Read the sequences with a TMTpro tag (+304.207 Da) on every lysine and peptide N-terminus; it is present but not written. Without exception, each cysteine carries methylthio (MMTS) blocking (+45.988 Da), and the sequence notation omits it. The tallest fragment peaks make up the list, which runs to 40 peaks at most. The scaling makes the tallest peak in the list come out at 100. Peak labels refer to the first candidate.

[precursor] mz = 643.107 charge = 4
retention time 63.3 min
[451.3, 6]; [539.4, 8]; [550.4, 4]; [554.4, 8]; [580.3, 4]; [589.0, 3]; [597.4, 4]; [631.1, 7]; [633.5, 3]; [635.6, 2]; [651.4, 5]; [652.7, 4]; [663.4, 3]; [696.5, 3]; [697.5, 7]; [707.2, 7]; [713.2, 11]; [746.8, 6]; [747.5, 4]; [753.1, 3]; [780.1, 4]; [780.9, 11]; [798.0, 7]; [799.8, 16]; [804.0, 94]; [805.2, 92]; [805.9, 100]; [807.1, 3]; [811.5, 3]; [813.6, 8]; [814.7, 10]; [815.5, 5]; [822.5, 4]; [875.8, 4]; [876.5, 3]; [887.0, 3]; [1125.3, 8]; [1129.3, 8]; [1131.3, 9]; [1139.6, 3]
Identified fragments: 580.3: y(2); 651.4: y(3); 697.5: y(9)++; 746.8: y(10)++; 811.5: y(11)++; 550.4: b(3); 663.4: b(4); 539.4: b(7)++; 589.0: b(8)++; 696.5: b(10)++; 753.1: b(11)++; 554.4: b(12)+++
ID: SSALREEVQSLREEAEK
Confidence: 0.90
Modified residues: only the fixed ones
Elemental formula: C96[13C]14H187N27[15N]4O38
Share of listed intensity explained: 11%
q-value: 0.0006
Source protein: Nuclear mitotic apparatus protein 1 (NUMA1, Q14980)

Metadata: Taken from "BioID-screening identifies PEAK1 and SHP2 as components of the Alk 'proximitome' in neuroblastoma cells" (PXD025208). Taxon: Homo sapiens. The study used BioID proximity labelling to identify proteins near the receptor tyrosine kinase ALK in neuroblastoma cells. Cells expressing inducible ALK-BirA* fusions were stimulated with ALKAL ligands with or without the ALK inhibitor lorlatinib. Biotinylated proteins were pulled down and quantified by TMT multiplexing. Conditions of this sample: strain: neuroblastoma cell line expressing inducible ALK-BirA*; material: cells; extract: streptavidin pull-down of biotinylated proteins. The peptides come from proteins digested with trypsin. Fragmentation by CID; spectra measured on Orbitrap Fusion Lumos. The fragment scans are low resolution (about ±0.5 m/z).